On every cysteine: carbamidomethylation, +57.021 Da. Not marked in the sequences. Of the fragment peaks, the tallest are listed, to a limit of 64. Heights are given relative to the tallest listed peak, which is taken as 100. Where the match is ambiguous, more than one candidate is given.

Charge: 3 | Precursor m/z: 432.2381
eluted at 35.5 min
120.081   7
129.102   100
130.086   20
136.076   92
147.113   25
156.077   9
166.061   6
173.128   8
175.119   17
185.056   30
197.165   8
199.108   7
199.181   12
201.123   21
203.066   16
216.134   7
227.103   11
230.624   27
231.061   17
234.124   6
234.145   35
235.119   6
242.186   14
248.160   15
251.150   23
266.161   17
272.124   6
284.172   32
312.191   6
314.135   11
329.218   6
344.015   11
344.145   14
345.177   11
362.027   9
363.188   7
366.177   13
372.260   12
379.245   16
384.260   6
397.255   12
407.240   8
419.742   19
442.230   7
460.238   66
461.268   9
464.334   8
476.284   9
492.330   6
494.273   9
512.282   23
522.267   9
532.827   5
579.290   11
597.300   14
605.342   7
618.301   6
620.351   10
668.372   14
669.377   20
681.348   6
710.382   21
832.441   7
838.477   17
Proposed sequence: DDLIKLHPESK
Reliability: confident, 99%
Mods: none
Chemical formula: C57H95N15O19
Mass error: -0.3 ppm
Intensity explained: 46%
Backbone bonds with an ion: 9 of 10
Protein: T-complex protein 1 subunit alpha (TCP1, P17987)
Residues: 528-538
Observed mass: 1293.692 Da
Residues the ladder does not order: none
Peak assignments:
147.113 y(1)+
234.145 y(2)+
363.188 y(3)+
460.238 y(4)+
230.624 y(4)++
597.300 y(5)+
710.382 y(6)+
838.477 y(7)+
419.742 y(7)++
476.284 y(8)++
532.827 y(9)++
231.061 b(2)+
344.145 b(3)+
129.102 y(1)-H2O+
130.086 y(1)-NH3+
216.134 y(2)-H2O+
345.177 y(3)-H2O+
442.230 y(4)-H2O+
579.290 y(5)-H2O+
203.066 a(2)+
314.135 PES internal
379.245 KLH internal
492.330 IKLH internal

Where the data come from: Sampled organism(s): Homo sapiens. The sample: clinical group: histologically normal; time: fetal; material: ovary; extract: basic reversed-phase peptide fractionation; method: basic reversed-phase fractionation, LTQ Orbitrap Elite; fraction: 22. Fragmentation | HCD.